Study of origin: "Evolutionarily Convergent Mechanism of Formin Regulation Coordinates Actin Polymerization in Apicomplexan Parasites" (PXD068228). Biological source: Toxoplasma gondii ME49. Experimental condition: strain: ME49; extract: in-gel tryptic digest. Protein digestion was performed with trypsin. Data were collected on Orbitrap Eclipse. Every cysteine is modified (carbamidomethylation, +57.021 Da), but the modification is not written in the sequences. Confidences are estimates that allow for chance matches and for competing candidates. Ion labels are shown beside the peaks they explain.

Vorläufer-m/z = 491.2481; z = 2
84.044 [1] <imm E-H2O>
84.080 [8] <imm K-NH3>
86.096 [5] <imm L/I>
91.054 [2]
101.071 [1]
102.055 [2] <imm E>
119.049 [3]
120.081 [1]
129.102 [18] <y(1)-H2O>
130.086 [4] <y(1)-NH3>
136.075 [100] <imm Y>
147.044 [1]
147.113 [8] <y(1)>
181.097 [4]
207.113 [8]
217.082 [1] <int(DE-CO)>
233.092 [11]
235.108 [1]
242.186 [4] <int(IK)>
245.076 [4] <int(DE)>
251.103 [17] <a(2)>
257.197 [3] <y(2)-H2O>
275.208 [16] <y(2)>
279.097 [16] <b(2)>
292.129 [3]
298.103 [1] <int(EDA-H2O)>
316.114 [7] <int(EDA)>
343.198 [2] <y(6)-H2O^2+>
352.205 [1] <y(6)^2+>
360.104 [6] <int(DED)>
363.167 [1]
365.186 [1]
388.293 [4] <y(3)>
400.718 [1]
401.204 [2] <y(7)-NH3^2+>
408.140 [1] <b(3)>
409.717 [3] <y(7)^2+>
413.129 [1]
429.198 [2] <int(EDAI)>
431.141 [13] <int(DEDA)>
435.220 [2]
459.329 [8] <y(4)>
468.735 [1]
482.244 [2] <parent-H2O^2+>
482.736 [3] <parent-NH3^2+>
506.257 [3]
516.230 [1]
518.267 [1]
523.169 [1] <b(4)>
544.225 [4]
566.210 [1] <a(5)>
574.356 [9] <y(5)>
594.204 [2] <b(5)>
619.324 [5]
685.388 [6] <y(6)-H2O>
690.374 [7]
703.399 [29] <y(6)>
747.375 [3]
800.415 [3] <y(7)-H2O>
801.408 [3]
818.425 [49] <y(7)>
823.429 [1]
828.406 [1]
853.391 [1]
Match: YDEDAIKK, 0.99
Mods: none | Share of listed intensity explained: 83% | Bond coverage: 7 of 7 | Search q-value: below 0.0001 | Protein match: Heat shock protein (TGME49_251780, A0A125YYP6) | Taxon: Toxoplasma gondii | Neutral mass: 980.482 Da